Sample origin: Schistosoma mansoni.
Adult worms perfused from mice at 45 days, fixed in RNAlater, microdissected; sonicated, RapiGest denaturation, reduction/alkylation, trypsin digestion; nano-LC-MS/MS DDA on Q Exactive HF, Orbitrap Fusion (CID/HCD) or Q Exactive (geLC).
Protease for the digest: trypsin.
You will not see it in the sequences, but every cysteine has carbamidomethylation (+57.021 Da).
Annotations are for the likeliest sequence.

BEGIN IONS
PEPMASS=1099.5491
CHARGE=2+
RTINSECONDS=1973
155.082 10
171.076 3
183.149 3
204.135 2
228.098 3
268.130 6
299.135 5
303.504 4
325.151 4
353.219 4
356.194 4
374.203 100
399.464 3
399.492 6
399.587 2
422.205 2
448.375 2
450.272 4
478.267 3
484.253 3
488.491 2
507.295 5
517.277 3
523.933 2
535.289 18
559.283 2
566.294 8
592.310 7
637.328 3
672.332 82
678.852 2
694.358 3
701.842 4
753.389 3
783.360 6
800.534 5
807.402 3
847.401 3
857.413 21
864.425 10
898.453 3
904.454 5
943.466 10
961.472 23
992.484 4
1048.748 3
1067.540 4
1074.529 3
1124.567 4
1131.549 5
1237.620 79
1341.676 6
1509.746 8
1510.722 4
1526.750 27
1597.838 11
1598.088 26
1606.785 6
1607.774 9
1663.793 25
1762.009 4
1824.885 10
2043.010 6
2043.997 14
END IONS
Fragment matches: 204.14 (y2), 374.20 (y4), 559.28 (y6), 672.33 (y7), 857.41 (y9), 1067.54 (y11), 1124.57 (y12), 1237.62 (y13), 1509.75 (y16), 1606.79 (y17), 1663.79 (y18), 2044.00 (y22), 155.08 (b2), 268.13 (b3), 325.15 (b4), 422.21 (b5), 535.29 (b6), 592.31 (b7), 961.47 (b11), 1074.53 (b12), 1131.55 (b13), 1341.68 (b15), 1526.75 (b17), 1824.89 (b20), 356.19 (y4-H2O), 783.36 (y8-NH3), 517.28 (b6-H2O), 943.47 (b11-H2O), 507.30 (a6), 171.08 (int(P(+15.99)G)), 228.10 (int(P(+15.99)GG)), 299.14 (int(GQP(+15.99))), 478.27 (int(PP(+15.99)GPI)), 566.29 (int(P(+15.99)GPIGQ)), 1607.77 (y17 iso1)
Sequence: GPP(+15.99)GPIGPSGQP(+15.99)GPIGQP(+15.99)GQP(+15.99)GGK, 75%